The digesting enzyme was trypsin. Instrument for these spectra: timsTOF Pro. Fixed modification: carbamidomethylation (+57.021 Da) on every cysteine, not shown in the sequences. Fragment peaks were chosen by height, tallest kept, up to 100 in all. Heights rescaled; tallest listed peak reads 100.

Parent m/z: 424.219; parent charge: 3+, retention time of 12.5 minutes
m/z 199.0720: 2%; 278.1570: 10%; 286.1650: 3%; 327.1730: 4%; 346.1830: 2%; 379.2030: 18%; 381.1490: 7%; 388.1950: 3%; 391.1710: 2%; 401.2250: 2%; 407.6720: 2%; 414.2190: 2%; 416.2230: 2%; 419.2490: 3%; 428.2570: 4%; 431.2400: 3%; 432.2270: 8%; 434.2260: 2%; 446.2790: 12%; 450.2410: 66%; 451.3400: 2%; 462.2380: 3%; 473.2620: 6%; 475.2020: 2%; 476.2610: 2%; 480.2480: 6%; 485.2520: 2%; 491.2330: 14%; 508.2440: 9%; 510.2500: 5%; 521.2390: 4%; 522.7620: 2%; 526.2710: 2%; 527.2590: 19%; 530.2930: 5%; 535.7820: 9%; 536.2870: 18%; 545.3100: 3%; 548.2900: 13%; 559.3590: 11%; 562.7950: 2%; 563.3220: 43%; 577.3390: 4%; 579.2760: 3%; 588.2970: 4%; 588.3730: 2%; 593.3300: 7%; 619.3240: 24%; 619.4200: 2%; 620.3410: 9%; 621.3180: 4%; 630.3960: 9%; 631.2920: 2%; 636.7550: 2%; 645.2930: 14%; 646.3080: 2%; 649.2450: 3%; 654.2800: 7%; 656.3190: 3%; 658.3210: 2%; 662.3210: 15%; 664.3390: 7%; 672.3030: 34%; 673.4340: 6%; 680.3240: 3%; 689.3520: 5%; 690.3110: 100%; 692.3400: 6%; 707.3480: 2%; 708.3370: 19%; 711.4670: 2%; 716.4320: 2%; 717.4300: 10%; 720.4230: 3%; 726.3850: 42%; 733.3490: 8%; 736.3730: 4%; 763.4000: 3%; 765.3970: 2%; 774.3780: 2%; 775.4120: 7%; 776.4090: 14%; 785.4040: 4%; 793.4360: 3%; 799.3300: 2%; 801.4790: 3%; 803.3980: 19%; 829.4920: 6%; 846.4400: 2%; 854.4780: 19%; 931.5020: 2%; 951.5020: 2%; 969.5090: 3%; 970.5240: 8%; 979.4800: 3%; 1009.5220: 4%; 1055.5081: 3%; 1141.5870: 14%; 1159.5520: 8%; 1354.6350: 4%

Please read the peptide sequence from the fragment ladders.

The precursor at m/z 424.219, charge 3+, has a neutral mass of 1269.635 Da.

For the y series, read from the C-terminus and start from water plus a proton (19.018):
y2 278.1570: +259.1392 = a mass that would fit K + M
y3 379.2030: +101.0460 = T
y4 450.2410: +71.0380 = A
y5 563.3220: +113.0810 = L/I
y6 726.3850: +163.0630 = Y
y7 854.4780: +128.0930 = K
y8 969.5090: +115.0310 = D
y10 1141.5870: +172.0780 = a mass that would fit A + T
From the final y ion to the whole peptide (MH+): 129.06 = E

Reading, N- to C-terminus: E[gap 172.0780]DKYLAT[gap 259.1392] (unresolved stretches are given as masses). Mass does not tell L from I, so L stands for either.

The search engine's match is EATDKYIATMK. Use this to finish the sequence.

AT weighs 172.085, for the gap of 172.0780.
MK weighs 259.135, for the gap of 259.1392.
The peptide's calculated mass is 1269.627 Da.

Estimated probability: 99%
Marked peaks: y2 278.1570 | y3 379.2030 | y4-H2O 432.2270 | y4 450.2410 | y8-H2O^2 476.2610 | y8^2 485.2520 | internal TDKY 508.2440 | y9-NH3^2 527.2590 | y9^2 535.7820 | y5-H2O 545.3100 | y10-NH3^2 562.7950 | y5 563.3220 | b6-H2O 690.3110 | y6 726.3850 | b7-H2O 803.3980 | y7 854.4780 | y8-H2O 951.5020 | y8 969.5090 | y10 1141.5870